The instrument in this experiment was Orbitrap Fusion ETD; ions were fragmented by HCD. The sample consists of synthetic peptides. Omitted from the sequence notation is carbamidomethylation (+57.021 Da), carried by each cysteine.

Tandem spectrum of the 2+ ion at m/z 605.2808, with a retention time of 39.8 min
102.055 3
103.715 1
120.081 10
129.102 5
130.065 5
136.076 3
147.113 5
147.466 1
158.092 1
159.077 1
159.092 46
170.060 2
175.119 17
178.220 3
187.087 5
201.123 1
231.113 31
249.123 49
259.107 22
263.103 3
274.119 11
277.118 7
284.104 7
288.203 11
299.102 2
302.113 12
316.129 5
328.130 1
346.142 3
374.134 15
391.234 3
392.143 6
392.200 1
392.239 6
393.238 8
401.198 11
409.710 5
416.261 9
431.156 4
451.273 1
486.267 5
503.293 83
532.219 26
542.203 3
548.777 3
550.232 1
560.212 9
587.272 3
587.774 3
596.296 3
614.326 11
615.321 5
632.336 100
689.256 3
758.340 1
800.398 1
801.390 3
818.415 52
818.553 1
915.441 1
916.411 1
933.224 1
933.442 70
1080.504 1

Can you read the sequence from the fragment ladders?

For precursor m/z 605.2808 and charge 2+: neutral mass 1208.547 Da.

For the y series, read from the C-terminus and start from water plus a proton (19.018):
y1 175.119: +156.101 = R
y2 288.203: +113.084 = L/I
y3 416.261: +128.058 = Q
y4 503.293: +87.032 = S
y5 632.336: +129.043 = E
y6 818.415: +186.079 = W
y7 933.442: +115.027 = D
y8 1080.504: +147.062 = F
Spacing between the final y ion and MH+: 129.05 = E

Beginning at a proton (1.007), read the b ions from the N-terminus:
b2 277.118: +276.111 = perhaps E + F (order unknown)
b3 392.143: +115.025 = D

The matching peptide is EFDWESQLR; 1208.546 Da is its calculated mass. The mass differences alone cannot distinguish L from I.

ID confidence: very high
Ion assignments: a1 at 102.055 | Imm-F at 120.081 | y1-NH3 at 158.092 | Imm-W at 159.092 | y1 at 175.119 | a2 at 249.123 | b2-H2O at 259.107 | int. FD at 263.103 | int. DW-CO at 274.119 | b2 at 277.118 | y2 at 288.203 | int. DW at 302.113 | int. WE at 316.129 | b3-H2O at 374.134 | b3 at 392.143 | y6-NH3 2+ at 401.198 | y6 2+ at 409.710 | y3 at 416.261 | int. DWE at 431.156 | y4-NH3 at 486.267 | y4 at 503.293 | b4-H2O at 560.212 | y5-H2O at 614.326 | y5-H2O iso1 at 615.321 | y5 at 632.336 | b5-H2O at 689.256 | y6-H2O at 800.398 | y6-NH3 at 801.390 | y6 at 818.415 | y7-NH3 at 916.411 | y7 at 933.442 | y8 at 1080.504